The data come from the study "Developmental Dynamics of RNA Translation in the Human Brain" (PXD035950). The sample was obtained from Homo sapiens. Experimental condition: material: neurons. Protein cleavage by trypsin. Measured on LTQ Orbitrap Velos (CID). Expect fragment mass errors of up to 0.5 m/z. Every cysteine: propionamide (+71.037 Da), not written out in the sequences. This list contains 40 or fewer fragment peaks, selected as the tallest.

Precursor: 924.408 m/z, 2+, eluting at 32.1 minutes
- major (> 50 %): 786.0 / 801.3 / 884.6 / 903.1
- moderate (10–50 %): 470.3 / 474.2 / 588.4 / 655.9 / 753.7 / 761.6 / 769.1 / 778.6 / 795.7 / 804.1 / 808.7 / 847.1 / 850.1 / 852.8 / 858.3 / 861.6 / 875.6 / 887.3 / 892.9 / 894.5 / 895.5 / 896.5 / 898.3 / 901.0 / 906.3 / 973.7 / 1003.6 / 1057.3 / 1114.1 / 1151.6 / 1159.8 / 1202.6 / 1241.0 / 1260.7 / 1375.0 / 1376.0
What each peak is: 474.2 -> y5; 588.4 -> y6; 973.7 -> y9; 1159.8 -> y11; 875.6 -> b9; 1003.6 -> b10; 1260.7 -> b12; 1375.0 -> b13; 801.3 -> b15²⁺; 887.3 -> b17²⁺; 1376.0 -> b13+i
Sequence: M[+15.9949]IGQATAADQEKNPEGDG
ID confidence: low